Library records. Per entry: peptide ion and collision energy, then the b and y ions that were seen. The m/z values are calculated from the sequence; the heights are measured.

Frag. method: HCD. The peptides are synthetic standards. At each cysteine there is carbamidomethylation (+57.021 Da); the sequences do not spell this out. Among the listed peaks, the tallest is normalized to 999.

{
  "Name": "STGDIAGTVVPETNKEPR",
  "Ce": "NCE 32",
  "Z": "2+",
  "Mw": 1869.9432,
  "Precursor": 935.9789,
  "masses": [175.119, 189.087, 246.108, 272.172, 361.135, 401.214, 474.219, 535.285, 545.257, 584.820, 602.278, 635.344, 643.352, 663.854, 703.326, 744.400, 755.915, 802.394, 841.939, 873.442, 901.463, 970.495, 1069.564, 1168.632, 1269.680, 1326.701, 1397.738, 1510.822, 1599.786],
  "heights": [23, 51, 13, 211, 257, 35, 96, 15, 53, 15, 28, 13, 22, 37, 35, 55, 37, 52, 18, 20, 33, 999, 359, 197, 118, 396, 300, 23, 18],
  "ann": ["y1", "b2", "b3", "y2", "b4", "y3", "b5", "y9 2+", "b6", "y10 2+", "b7", "y11 2+", "y5", "y12 2+", "b8", "y6", "y14 2+", "b9", "y16 2+", "y7", "b10", "y8", "y9", "y10", "y11", "y12", "y13", "y14", "b16"]
}

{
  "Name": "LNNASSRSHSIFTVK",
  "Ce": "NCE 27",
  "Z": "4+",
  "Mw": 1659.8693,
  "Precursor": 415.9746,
  "masses": [147.113, 228.134, 246.181, 347.229, 352.172, 416.240, 416.895, 440.574, 478.588, 494.297, 505.595, 516.602, 527.755, 581.322, 607.381, 624.838, 660.357, 694.413, 708.355, 717.378],
  "heights": [372, 174, 107, 95, 22, 349, 80, 113, 195, 352, 586, 314, 72, 165, 97, 999, 801, 196, 23, 184],
  "ann": ["y1", "b2", "y2", "y3", "b10 3+", "y7 2+", "y11 3+", "y12 3+", "y13 3+", "y4", "b14 3+", "y14 3+", "b10 2+", "y10 2+", "y5", "y11 2+", "y12 2+", "y6", "b13 2+", "y13 2+"]
}

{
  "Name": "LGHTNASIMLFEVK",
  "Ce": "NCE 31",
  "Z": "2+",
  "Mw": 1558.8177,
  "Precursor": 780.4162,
  "masses": [147.113, 246.181, 308.172, 375.224, 409.219, 463.232, 519.774, 522.292, 594.299, 635.376, 681.331, 695.363, 723.874, 766.417, 794.416, 925.456, 966.533, 1037.570, 1038.540, 1151.613, 1185.609, 1252.661, 1314.651],
  "heights": [674, 782, 952, 142, 338, 92, 85, 397, 284, 275, 150, 999, 304, 450, 145, 353, 449, 269, 428, 719, 112, 780, 288],
  "ann": ["y1", "y2", "b3", "y3", "b4", "b9 2+", "b10 2+", "y4", "b6", "y5", "b7", "y12 2+", "y13 2+", "y6", "b8", "b9", "y8", "y9", "b10", "y10", "b11", "y11", "b12"]
}

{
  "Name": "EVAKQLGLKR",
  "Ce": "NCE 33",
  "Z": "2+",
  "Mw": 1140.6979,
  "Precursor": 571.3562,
  "masses": [175.119, 421.782, 457.301, 473.319, 586.404, 714.462, 842.557, 913.594],
  "heights": [893, 343, 797, 548, 669, 999, 334, 455],
  "ann": ["y1", "y7 2+", "y8 2+", "y4", "y5", "y6", "y7", "y8"]
}

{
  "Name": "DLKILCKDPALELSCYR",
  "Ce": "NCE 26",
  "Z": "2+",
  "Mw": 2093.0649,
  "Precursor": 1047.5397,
  "masses": [175.119, 338.182, 357.213, 470.297, 498.213, 583.381, 585.245, 698.329, 743.412, 812.895, 827.372, 869.437, 871.507, 933.484, 940.456, 986.534, 990.026, 1108.546, 1223.573, 1267.708, 1351.667, 1511.698],
  "heights": [106, 42, 143, 513, 42, 273, 61, 146, 122, 80, 77, 266, 306, 296, 45, 606, 542, 999, 334, 55, 75, 85],
  "ann": ["y1", "y2", "b3", "b4", "y3", "b5", "y4", "y5", "b6", "y13 2+", "y6", "y14 2+", "b7", "y15 2+", "y7", "b8", "y16 2+", "y9", "y10", "b11", "y11", "y12"]
}

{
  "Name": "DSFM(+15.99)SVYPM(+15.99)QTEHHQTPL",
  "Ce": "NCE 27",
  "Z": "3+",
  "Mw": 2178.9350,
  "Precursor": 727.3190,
  "masses": [132.102, 203.066, 229.155, 330.202, 350.135, 497.170, 667.812, 749.343, 798.877, 842.393, 861.421, 915.911, 1334.616],
  "heights": [54, 91, 999, 107, 145, 96, 638, 416, 160, 526, 54, 287, 65],
  "ann": ["y1", "b2", "y2", "y3", "b3", "b4", "y11 2+", "y12 2+", "y13 2+", "y14 2+", "y7", "y15 2+", "y11"]
}

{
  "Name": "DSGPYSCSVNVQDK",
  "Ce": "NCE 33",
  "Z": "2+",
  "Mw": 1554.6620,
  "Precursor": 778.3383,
  "masses": [147.113, 203.066, 260.088, 262.140, 357.140, 390.198, 489.267, 518.740, 520.204, 600.272, 603.310, 607.236, 648.798, 677.309, 702.378, 767.266, 789.410, 854.299, 949.441, 953.367, 1036.473, 1067.410, 1166.478, 1199.536, 1296.589, 1353.610],
  "heights": [158, 39, 25, 401, 176, 504, 304, 10, 103, 17, 566, 76, 377, 121, 174, 22, 479, 16, 587, 15, 999, 11, 24, 255, 60, 37],
  "ann": ["y1", "b2", "b3", "y2", "b4", "y3", "y4", "y9 2+", "b5", "y10 2+", "y5", "b6", "y11 2+", "y12 2+", "y6", "b7", "y7", "b8", "y8", "b9", "y9", "b10", "b11", "y10", "y11", "y12"]
}

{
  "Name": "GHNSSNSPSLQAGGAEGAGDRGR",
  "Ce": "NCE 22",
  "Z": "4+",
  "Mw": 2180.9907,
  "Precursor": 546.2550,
  "masses": [342.638, 391.165, 401.194, 434.681, 438.888, 491.223, 500.250, 501.739, 537.258, 555.252, 590.771, 597.238, 601.287, 657.829, 684.270, 701.345, 749.871, 868.354, 981.438],
  "heights": [74, 47, 107, 69, 65, 47, 344, 691, 999, 126, 166, 82, 592, 93, 110, 117, 187, 77, 70],
  "ann": ["b7 2+", "b8 2+", "y13 3+", "b9 2+", "y14 3+", "b10 2+", "y16 3+", "y11 2+", "y12 2+", "b11 2+", "b12 2+", "b6", "y13 2+", "y14 2+", "b7", "y15 2+", "y16 2+", "b9", "b10"]
}

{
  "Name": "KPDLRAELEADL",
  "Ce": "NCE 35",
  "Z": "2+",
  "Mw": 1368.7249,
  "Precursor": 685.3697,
  "masses": [132.102, 226.155, 247.129, 318.166, 341.182, 405.727, 447.209, 454.266, 462.269, 526.790, 560.293, 562.309, 610.367, 619.822, 681.404, 810.447, 916.473, 923.531, 1029.557, 1052.573, 1123.611, 1144.584, 1238.638, 1241.637],
  "heights": [499, 275, 695, 78, 189, 193, 36, 34, 174, 641, 21, 413, 70, 932, 35, 247, 186, 172, 772, 439, 200, 317, 264, 999],
  "ann": ["y1", "b2", "y2", "y3", "b3", "b7 2+", "y4", "b4", "b8 2+", "b9 2+", "y5", "b10 2+", "b5", "b11 2+", "b6", "b7", "y8", "b8", "y9", "b9", "b10", "y10", "b11", "y11"]
}

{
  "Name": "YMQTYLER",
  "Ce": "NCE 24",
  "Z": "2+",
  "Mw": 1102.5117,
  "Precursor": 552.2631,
  "masses": [175.119, 290.658, 295.111, 304.162, 405.211, 417.246, 423.170, 470.731, 524.217, 580.309, 681.357, 687.281, 809.415, 940.456],
  "heights": [47, 9, 237, 83, 123, 115, 101, 91, 25, 186, 514, 10, 999, 159],
  "ann": ["y1", "y4 2+", "b2", "y2", "y6 2+", "y3", "b3", "y7 2+", "b4", "y4", "y5", "b5", "y6", "y7"]
}

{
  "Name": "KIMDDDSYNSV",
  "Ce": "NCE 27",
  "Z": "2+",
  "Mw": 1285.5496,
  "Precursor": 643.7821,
  "masses": [118.086, 205.118, 242.186, 319.161, 373.227, 488.254, 541.727, 585.243, 603.281, 718.308, 805.340, 968.403, 1082.446, 1169.478],
  "heights": [186, 838, 71, 118, 171, 125, 84, 312, 130, 241, 661, 999, 907, 189],
  "ann": ["y1", "y2", "b2", "y3", "b3", "b4", "b9 2+", "b10 2+", "b5", "b6", "b7", "b8", "b9", "b10"]
}

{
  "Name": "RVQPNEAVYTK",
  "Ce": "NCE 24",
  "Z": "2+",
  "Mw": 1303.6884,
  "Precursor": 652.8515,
  "masses": [147.113, 248.160, 256.177, 362.690, 384.235, 398.209, 411.224, 447.743, 510.292, 529.275, 579.799, 581.329, 595.331, 724.374, 795.411, 894.479, 921.468, 1057.542, 1148.595, 1158.590],
  "heights": [385, 884, 27, 49, 186, 192, 810, 284, 123, 182, 325, 196, 44, 263, 316, 999, 99, 700, 35, 352],
  "ann": ["y1", "y2", "b2", "b6 2+", "b3", "b7 2+", "y3", "b8 2+", "y4", "b9 2+", "b10 2+", "y5", "b5", "b6", "b7", "b8", "y8", "b9", "y10", "b10"]
}